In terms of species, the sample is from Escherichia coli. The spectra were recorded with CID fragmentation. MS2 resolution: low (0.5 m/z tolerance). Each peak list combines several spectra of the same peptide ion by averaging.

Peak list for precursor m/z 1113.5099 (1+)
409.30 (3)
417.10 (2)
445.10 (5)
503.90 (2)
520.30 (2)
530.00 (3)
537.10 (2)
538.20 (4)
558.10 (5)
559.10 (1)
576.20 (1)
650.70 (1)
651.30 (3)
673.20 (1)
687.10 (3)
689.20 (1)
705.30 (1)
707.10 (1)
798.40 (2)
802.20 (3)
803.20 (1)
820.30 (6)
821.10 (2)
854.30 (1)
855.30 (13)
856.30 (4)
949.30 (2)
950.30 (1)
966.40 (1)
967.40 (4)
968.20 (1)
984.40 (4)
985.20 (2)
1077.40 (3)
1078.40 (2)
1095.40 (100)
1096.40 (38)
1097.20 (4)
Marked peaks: {"precursor-H2O": 1095.40, "y7": 855.30, "b7": 820.30, "b4-H2O": 445.10, "y4": 538.20, "y8": 984.40, "y7 iso1": 856.30, "b7-H2O": 802.20, "y5": 651.30, "b7-H2O iso1": 803.20}
Rank 1: EEGFIEDFK (99%)
Molecular formula: C51H72N10O18; Bond coverage: 5 of 8; Protein match: Small ribosomal subunit protein uS8 (rpsH, P0A7W7); Residues whose order the peaks leave open: G3-F4, E6-D7, F8-K9